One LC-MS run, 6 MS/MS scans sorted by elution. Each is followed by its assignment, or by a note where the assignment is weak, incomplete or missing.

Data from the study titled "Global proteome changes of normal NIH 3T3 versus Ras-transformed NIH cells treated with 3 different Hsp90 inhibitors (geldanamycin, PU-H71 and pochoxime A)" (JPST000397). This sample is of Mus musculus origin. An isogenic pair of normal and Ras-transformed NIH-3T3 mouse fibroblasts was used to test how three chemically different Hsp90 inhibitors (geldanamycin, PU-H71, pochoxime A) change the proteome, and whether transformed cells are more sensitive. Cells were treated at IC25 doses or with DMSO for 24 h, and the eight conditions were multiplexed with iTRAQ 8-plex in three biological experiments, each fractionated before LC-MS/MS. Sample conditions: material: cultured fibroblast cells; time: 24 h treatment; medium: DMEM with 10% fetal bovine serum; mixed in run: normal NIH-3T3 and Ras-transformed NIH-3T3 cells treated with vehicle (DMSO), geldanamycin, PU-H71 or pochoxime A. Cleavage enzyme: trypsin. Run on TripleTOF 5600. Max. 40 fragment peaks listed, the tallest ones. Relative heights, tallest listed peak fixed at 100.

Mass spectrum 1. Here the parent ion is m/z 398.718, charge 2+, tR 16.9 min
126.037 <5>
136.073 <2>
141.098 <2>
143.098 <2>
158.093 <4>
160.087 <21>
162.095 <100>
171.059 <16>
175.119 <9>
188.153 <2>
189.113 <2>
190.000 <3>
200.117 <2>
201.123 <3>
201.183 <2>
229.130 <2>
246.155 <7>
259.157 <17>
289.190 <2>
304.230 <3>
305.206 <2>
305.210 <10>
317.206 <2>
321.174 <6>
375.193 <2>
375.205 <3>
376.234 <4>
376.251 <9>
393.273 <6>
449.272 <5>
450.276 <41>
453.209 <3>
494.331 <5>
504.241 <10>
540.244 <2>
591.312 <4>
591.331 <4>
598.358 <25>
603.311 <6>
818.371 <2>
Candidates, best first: unassigned
Neutral mass: 795.421 Da

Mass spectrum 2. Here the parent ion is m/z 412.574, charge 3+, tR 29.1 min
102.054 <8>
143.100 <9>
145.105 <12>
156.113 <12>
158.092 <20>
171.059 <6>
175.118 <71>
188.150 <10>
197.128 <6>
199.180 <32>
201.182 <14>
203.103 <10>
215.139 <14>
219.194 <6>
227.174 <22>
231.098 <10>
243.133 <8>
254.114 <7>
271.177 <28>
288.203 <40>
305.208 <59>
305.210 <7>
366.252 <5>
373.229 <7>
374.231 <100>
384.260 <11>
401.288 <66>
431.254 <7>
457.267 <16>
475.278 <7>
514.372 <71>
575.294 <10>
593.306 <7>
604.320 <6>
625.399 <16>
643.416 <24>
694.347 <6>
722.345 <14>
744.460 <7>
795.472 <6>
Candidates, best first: unknown
Neutral mass: 1234.700 Da

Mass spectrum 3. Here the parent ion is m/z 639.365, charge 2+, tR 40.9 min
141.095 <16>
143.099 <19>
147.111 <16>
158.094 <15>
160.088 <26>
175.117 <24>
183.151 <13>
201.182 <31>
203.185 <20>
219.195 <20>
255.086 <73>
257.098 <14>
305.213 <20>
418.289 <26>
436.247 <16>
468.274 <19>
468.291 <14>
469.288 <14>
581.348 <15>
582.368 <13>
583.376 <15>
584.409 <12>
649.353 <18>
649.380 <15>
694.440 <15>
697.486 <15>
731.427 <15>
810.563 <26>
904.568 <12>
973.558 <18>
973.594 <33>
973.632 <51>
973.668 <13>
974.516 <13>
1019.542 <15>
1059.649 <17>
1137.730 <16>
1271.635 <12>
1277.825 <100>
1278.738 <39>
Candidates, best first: no reliable match
Neutral mass: 1276.715 Da

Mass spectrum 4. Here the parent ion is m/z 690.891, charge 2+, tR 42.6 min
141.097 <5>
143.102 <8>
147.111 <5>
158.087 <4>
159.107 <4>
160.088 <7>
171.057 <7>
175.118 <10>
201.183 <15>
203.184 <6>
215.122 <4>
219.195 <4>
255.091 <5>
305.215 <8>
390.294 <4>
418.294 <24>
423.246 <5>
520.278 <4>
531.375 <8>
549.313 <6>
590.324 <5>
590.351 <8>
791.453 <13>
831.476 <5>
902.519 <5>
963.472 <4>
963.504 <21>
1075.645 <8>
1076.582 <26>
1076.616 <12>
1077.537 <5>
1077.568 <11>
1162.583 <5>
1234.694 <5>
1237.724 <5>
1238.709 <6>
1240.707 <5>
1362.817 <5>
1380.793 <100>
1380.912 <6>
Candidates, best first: no confident match
Neutral mass: 1379.767 Da

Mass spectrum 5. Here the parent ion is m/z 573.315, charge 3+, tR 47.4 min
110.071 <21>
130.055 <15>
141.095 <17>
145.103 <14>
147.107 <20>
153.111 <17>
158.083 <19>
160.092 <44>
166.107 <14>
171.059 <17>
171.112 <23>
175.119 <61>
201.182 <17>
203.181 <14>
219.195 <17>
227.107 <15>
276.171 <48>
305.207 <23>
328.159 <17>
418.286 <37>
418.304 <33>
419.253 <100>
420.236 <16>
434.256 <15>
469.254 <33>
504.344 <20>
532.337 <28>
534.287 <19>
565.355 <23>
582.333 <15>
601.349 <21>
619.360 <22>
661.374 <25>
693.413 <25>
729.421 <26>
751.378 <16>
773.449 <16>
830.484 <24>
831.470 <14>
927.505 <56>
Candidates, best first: no peptide assigned
Neutral mass: 1716.923 Da

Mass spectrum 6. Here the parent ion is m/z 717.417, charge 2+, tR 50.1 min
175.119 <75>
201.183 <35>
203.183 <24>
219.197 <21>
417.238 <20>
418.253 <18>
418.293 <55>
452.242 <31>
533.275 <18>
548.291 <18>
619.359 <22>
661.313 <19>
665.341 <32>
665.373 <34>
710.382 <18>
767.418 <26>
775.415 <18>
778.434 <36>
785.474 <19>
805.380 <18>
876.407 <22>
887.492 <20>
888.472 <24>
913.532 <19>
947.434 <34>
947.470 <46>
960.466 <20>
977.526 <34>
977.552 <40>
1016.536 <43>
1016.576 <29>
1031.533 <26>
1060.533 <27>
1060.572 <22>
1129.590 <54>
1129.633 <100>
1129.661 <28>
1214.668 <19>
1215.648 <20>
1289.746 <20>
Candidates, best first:
1. [iTRAQ8plex]-LQIASVTNQR [possible]
2. [iTRAQ8plex]-LQLLEDLER at M+1 [unlikely]
Different peptides fit this precursor.
Neutral mass: 1432.819 Da
Fragment matches, taking the likeliest candidate:
175.119 <75> y1
201.183 <35> ?
203.183 <24> ?
219.197 <21> ?
417.238 <20> ?
418.253 <18> ?
418.293 <55> b1
452.242 <31> ?
533.275 <18> ?
548.291 <18> ?
619.359 <22> ?
661.313 <19> ?
665.341 <32> ?
665.373 <34> ?
710.382 <18> ?
767.418 <26> ?
775.415 <18> y7
778.434 <36> ?
785.474 <19> ?
805.380 <18> ?
876.407 <22> ?
887.492 <20> ?
888.472 <24> y8
913.532 <19> ?
947.434 <34> ?
947.470 <46> ?
960.466 <20> ?
977.526 <34> ?
977.552 <40> ?
1016.536 <43> y9
1016.576 <29> ?
1031.533 <26> ?
1060.533 <27> ?
1060.572 <22> ?
1129.590 <54> ?
1129.633 <100> ?
1129.661 <28> ?
1214.668 <19> ?
1215.648 <20> ?
1289.746 <20> ?